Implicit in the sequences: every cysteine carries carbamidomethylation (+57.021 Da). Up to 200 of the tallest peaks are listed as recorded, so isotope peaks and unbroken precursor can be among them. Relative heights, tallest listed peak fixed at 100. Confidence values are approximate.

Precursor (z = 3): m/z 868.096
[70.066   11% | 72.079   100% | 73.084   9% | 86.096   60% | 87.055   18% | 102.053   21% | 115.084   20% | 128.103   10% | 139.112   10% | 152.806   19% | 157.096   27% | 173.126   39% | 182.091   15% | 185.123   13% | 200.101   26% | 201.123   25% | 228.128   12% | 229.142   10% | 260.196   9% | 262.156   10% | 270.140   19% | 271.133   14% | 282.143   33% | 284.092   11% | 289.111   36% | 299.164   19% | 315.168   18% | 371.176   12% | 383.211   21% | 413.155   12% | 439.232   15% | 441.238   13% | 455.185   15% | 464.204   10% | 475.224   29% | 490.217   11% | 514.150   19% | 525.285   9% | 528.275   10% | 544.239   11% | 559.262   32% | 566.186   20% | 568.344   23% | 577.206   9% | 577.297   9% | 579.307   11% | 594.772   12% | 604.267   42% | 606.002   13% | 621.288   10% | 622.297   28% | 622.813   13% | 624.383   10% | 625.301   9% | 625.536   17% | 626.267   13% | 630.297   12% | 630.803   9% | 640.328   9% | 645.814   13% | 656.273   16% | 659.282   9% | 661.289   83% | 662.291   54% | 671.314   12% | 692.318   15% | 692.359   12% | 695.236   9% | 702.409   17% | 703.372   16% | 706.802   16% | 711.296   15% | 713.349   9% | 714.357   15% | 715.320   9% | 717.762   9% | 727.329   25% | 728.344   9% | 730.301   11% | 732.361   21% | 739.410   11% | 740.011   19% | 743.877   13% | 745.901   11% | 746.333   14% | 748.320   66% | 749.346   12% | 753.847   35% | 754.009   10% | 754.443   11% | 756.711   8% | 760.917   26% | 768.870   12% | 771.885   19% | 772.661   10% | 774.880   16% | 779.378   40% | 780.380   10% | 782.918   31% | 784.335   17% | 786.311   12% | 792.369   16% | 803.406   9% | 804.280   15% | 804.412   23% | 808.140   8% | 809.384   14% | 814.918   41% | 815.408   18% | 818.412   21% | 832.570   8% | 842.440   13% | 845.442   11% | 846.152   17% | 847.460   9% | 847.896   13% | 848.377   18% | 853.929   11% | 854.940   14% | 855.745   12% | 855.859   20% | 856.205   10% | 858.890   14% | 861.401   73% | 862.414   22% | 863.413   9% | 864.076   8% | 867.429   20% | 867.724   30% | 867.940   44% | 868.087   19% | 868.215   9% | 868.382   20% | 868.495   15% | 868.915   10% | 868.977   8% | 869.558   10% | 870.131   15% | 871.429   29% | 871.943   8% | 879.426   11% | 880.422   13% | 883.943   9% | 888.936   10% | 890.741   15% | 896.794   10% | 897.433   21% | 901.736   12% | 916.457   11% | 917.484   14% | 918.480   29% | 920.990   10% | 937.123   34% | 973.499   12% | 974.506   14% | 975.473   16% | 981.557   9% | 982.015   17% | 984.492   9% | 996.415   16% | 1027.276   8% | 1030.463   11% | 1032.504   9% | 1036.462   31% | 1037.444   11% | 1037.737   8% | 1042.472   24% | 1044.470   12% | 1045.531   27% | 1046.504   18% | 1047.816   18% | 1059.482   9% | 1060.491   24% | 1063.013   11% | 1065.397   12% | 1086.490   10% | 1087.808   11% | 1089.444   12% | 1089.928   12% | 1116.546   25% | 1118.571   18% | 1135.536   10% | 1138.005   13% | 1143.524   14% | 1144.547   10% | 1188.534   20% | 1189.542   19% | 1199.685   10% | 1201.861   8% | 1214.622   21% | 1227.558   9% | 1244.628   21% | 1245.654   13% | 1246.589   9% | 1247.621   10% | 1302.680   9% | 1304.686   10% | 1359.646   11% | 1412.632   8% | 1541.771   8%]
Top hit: no confident match
Neutral mass: 2601.266 Da

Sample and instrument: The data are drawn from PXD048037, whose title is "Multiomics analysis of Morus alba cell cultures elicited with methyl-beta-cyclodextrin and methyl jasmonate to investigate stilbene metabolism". Sample organism: Morus alba. Protease for the digest: trypsin. These are CID spectra acquired on 6550 iFunnel Q-TOF LC/MS.